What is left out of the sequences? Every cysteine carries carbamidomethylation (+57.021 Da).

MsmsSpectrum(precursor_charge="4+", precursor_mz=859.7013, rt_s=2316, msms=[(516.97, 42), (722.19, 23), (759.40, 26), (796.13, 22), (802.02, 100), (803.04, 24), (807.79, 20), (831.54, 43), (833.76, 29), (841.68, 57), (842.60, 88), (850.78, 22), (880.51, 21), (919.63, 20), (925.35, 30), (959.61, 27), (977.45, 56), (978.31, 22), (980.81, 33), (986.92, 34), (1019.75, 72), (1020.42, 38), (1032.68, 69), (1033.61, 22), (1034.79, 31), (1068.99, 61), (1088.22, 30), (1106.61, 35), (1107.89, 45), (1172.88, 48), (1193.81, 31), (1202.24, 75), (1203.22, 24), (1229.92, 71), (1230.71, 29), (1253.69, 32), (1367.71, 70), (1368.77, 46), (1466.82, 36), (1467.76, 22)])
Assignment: RLPDGLGPLLPLEADGKPIDFENPSEDAVFGR isolated at M+1 85%
Modifications: none | Chemical formula: C154H240N40O49 | Calculated mass: 3433.7518 Da | Bond coverage: 11 of 31
Fragment annotation:
* 880.51 = y8
* 977.45 = y9
* 1367.71 = y12
* 1202.24 = y22^2+
* 802.02 = y22^3+
* 919.63 = b9
* 516.97 = b10^2+
* 722.19 = b14^2+
* 807.79 = b16^2+
* 1034.79 = b20^2+
* 1172.88 = b22^2+
* 1229.92 = b23^2+
* 986.92 = b28^3+
* 1019.75 = b29^3+
* 1068.99 = b30^3+
* 959.61 = y9-H2O
* 1032.68 = b10 or y19^2+
* 978.31 = y9 isotope
* 1368.77 = y12 isotope

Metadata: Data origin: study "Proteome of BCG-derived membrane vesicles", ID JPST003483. Taxonomy: Mycobacterium tuberculosis variant bovis BCG. Sample details: strain: BCG; material: membrane vesicles; extract: SDS-PAGE in-gel tryptic digest. Peptides were generated by digestion with trypsin. Spectrometer: LTQ Orbitrap Velos Pro. The fragment scans are low resolution (about ±0.5 m/z).